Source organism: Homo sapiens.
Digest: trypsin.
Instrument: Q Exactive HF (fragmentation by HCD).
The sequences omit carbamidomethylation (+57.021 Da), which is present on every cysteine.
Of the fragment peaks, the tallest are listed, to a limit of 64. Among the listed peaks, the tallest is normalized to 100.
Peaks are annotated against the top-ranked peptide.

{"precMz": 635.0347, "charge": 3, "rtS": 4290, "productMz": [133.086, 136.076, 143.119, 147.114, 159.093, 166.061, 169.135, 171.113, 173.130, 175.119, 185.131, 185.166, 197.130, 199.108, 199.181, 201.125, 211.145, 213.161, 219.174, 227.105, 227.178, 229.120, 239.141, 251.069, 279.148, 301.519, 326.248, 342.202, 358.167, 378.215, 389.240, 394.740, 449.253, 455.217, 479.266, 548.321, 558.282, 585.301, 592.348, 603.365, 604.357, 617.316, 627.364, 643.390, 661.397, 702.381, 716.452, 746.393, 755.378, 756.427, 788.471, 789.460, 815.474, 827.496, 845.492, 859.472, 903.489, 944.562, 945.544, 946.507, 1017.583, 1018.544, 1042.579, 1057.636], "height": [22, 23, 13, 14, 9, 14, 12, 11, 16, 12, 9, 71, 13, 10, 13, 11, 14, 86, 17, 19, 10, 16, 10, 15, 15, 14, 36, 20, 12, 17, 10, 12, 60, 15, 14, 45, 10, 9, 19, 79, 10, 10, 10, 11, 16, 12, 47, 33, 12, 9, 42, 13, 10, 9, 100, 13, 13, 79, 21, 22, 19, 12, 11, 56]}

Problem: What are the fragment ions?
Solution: 147.114 is y1, 479.266 is y4, 592.348 is y5, 788.471 is y7, 394.740 is y7(2+), 903.489 is y8, 166.061 is b1, 279.148 is b2, 378.215 is b3, 449.253 is b4, 548.321 is b5, 661.397 is b6, 643.390 is b6-H2O, 455.217 is internal-PEID

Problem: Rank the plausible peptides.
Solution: [+27.9949]-HIVAVLPEIDPVLFQGK, 90%

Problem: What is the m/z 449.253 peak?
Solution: m/z 449.253 = b4; the first 4 residues (HIVA), charge 1+.

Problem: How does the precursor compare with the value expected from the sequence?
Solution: Expected m/z 635.0278; deviation +10.9 ppm.